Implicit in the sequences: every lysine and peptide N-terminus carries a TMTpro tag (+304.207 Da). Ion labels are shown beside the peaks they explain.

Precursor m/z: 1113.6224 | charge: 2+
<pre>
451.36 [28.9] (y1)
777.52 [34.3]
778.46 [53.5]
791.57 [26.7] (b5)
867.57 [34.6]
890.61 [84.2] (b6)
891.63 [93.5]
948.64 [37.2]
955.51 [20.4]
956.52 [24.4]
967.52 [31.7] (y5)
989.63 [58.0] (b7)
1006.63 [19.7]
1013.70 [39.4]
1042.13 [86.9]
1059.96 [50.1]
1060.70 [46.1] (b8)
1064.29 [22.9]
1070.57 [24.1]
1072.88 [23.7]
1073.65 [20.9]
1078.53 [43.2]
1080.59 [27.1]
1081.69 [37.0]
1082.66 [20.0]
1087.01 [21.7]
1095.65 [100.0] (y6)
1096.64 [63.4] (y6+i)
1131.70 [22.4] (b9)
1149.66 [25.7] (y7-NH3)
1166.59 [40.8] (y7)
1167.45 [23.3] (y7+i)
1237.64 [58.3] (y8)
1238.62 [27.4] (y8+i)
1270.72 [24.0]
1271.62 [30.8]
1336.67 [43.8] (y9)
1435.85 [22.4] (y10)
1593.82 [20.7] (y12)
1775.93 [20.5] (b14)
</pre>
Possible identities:
1. TNLSAVVAAQSNWEK (99%)
Mods: only the fixed ones
Formula: C86[13C]14H162N22[15N]4O30
Intensity explained: 49%
Bonds covered: 8 of 14
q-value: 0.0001
Protein: Signal recognition particle subunit SRP72 (SRP72, O76094)
Taxon: Homo sapiens
Neutral mass: 2225.230 Da

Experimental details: Species: Homo sapiens. The sample: strain: HEK293T; material: cultured cells; extract: AHA-labelled newly synthesized proteins, streptavidin enrichment. Enzymatic digestion was performed using trypsin. Spectra were recorded on Orbitrap Fusion Lumos using CID fragmentation. Fragment masses are of low resolution, good to about 0.5 m/z.